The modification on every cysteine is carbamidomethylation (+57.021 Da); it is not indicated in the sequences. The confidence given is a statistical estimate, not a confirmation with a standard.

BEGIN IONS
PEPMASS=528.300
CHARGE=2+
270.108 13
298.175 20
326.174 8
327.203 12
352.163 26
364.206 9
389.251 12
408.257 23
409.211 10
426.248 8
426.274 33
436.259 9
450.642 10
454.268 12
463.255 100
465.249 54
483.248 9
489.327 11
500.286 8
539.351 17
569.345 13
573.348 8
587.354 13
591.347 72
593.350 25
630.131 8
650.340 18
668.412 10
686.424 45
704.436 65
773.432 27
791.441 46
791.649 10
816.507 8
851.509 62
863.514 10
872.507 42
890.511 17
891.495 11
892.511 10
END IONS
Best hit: GFFIKPTVF (prob. 99%)
Formula: C55H78N10O11 | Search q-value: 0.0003 | Protein: Aldehyde dehydrogenase X, mitochondrial (ALDH1B1, P30837) | Location: 395-403 | Organism: Homo sapiens | Measured neutral mass: 1054.585 Da | Specificity: one end was not made by the enzyme | Order not shown by the fragments: G1-F2, P6-T7
Peak annotations: 298.175: internal PTV | 327.203: internal KPT | 352.163: b3+ | 389.251: internal FIK | 426.248: y7++ | 426.274: internal KPTV | 463.255: y4+ | 465.249: b4+ | 573.348: y5-H2O+ | 591.347: y5+ | 593.350: b5+ | 686.424: y6-H2O+ | 704.436: y6+ | 773.432: b7-H2O+ | 791.441: b7+ | 851.509: y7+ | 872.507: b8-H2O+ | 890.511: b8+

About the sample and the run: Material from Homo sapiens was analysed. Peptides were generated by digestion with trypsin. Instrument of acquisition: timsTOF Pro. The software merged each recognised isotope cluster into one peak at charge 1.